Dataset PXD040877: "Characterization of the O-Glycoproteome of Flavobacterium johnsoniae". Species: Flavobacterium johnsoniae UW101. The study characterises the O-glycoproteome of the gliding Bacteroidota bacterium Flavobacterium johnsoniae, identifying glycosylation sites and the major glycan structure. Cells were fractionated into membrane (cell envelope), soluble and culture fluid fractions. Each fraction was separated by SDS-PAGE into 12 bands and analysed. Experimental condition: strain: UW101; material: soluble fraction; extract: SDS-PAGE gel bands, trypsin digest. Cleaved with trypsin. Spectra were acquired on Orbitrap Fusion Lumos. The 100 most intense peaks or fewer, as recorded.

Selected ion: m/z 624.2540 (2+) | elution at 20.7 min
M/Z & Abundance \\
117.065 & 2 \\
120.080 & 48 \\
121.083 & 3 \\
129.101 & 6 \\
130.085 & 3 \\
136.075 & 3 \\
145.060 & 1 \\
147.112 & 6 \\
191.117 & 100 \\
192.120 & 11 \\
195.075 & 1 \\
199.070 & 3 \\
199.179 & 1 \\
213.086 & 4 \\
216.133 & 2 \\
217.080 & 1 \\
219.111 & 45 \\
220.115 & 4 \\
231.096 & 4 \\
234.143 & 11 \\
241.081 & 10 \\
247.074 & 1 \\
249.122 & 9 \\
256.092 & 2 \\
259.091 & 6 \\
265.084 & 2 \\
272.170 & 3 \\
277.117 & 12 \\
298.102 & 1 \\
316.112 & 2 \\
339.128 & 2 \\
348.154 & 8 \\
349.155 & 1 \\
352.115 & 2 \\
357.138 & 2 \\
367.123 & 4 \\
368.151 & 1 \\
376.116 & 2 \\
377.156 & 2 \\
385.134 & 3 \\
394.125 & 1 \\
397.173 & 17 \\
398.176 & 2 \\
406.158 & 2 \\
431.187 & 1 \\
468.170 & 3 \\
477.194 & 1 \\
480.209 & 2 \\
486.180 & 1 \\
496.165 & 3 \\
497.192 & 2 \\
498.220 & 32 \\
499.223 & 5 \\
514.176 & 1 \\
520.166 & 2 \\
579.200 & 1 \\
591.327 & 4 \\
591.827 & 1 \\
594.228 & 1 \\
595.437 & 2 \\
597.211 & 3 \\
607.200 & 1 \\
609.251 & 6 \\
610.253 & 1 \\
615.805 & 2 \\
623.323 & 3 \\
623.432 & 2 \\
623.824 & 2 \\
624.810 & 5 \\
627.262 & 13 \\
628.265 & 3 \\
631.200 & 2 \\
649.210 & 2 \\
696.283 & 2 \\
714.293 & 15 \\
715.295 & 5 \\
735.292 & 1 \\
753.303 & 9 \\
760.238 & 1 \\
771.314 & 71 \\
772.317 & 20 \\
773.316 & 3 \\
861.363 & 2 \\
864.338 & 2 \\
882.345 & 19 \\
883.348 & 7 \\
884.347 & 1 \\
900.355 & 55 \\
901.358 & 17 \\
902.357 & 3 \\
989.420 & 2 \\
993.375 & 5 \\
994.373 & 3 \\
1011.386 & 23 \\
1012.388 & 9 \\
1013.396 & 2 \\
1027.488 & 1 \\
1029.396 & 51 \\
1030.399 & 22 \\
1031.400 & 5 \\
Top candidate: AFEEGSETM(diox)SK
Chance of being right: 90%
Calculated mass: 1246.5023 Da
Error: -7.1 ppm
Intensity explained: 90%
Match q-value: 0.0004
Taxon: Flavobacterium johnsoniae
Neutral mass: 1246.493 Da
Order not shown by the fragments: A1-F2
Fragment ions: 191.117 [a2]; 771.314 [y7]; 900.355 [y8]; 1029.396 [y9]; 120.080 [imm. F]; 219.111 [b2]; 498.220 [y4]; 1011.386 [y9-H2O]; 1030.399 [y9 isotope]; 772.317 [y7 isotope]; 882.345 [y8-H2O]; 397.173 [y3]; 901.358 [y8 isotope]; 714.293 [y6]; 627.262 [y5]; 277.117 [FE internal]; 234.143 [y2]; 192.120 [a2 isotope]; 241.081 [EE-H2O internal]; 249.122 [FE-CO internal]; 1012.388 [y9-H2O isotope]; 753.303 [y7-H2O]; 348.154 [b3]; 883.348 [y8-H2O isotope]; 609.251 [y5-H2O]; 147.112 [y1]; 259.091 [EE internal]; 129.101 [y1-H2O]; 1031.400 [y9 2nd isotope]; 499.223 [y4 isotope]; 715.295 [y6 isotope]; 231.096 [ET internal]; 220.115 [b2 isotope]; 213.086 [ET-H2O internal]; 773.316 [y7 2nd isotope]; 902.357 [y8 2nd isotope]; 628.265 [y5 isotope]; 121.083 [imm. F isotope]; 199.070 [SE-H2O internal]; 130.085 [y1-NH3]; 216.133 [y2-H2O]; 696.283 [y6-H2O]; 406.158 [FEE internal]; 398.176 [y3 isotope]; 1013.396 [y9-H2O 2nd isotope]; 377.156 [y7-H2O 2+]; 480.209 [y4-H2O]; 265.084 [TM(diox) internal]; 117.065 [GS-CO internal]; 376.116 [ETM(diox)-H2O internal]; 352.115 [TM(diox)S internal]; 316.112 [EEG internal]; 145.060 [GS internal]; 884.347 [y8-H2O 2nd isotope]; 217.080 [SE internal]; 394.125 [ETM(diox) internal]; 477.194 [b4]; 610.253 [y5-H2O isotope]; 349.155 [b3 isotope]; 247.074 [TM(diox)-H2O internal]; 298.102 [EEG-H2O internal]